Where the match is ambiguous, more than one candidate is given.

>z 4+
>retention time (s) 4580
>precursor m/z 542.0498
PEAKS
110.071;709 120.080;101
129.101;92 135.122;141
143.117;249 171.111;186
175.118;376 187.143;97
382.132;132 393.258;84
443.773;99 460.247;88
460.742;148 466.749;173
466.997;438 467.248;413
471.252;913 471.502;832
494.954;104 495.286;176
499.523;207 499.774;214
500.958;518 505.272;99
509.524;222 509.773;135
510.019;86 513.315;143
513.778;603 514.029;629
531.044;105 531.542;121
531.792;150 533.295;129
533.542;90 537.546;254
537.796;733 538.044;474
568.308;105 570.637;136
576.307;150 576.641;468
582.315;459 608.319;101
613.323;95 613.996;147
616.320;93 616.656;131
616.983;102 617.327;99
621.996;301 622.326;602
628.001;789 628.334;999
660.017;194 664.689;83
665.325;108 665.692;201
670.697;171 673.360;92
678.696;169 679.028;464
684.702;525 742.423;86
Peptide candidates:
#1 LGIHEDSTNRRRLSELLR (0.90)
Molecular formula: C90H157N33O29
Precursor neutral mass: 2164.170 Da
Order not fixed by the main ion series: E5-D6, S7-R11, R12-L17
Marked peaks: 110.071 imm H | 143.117 a2 | 171.111 b2 | 175.118 y1 | 382.132 internal HED | 443.773 y7(2+) | 471.252 y15(4+) | 471.502 y15(4+)+i | 499.523 y16(4+) | 499.774 y16(4+)+i | 500.958 y12(3+) | 513.315 y8-NH3(2+) | 513.778 y17(4+) | 514.029 y17(4+)+i | 537.546 precursor-H2O(4+) | 537.796 precursor-NH3(4+) | 538.044 precursor-NH3(4+)+i | 582.315 y14(3+) | 628.001 y15(3+) | 628.334 y15(3+)+i | 665.325 b6 | 665.692 y16(3+) | 684.702 y17(3+) | 742.423 y12-NH3(2+)

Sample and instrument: The sample was prepared from Homo sapiens. Protein cleavage by trypsin. Fragmented by HCD.